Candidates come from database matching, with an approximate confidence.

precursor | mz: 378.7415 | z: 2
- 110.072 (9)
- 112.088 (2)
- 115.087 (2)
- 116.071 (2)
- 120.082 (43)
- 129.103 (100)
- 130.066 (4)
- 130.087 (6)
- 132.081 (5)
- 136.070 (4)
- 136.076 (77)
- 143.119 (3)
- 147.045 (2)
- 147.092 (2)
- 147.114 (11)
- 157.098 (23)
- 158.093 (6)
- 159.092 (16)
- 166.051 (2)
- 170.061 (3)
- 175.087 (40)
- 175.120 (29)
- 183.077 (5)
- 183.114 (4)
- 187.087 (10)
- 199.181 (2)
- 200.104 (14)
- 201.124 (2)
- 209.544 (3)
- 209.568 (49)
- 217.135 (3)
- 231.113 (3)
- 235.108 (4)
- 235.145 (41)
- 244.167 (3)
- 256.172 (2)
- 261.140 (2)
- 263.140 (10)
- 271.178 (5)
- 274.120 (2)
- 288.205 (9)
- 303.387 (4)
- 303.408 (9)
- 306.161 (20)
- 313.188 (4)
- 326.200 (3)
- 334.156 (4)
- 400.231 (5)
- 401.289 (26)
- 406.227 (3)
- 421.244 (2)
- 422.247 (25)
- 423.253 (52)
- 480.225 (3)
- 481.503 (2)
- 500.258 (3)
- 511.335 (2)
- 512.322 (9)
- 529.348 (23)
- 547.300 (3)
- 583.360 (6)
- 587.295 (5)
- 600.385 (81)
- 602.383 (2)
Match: GVAQILR (0.99)
Modifications: none | Chemical formula: C33H61N11O9 | Precursor error: +4.1 ppm | Intensity explained: 38% | Backbone bonds with an ion: 5 of 6 | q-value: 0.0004 | Protein match: GH19483p (Dmel\CG9581, Q9W5W7) | Residues: 55-61 | Observed mass: 755.468 Da
Fragment assignments: [(112.088, "immonium R-NH3"), (129.103, "a2"), (157.098, "b2"), (158.093, "y1-NH3"), (175.120, "y1"), (271.178, "y2-NH3"), (288.205, "y2"), (313.188, "internal AQI"), (401.289, "y3"), (511.335, "y4-H2O"), (512.322, "y4-NH3"), (529.348, "y4"), (583.360, "y5-NH3"), (600.385, "y5")]

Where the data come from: Species sampled: Drosophila melanogaster. The enzyme used for digestion was trypsin. The fragmentation method was HCD.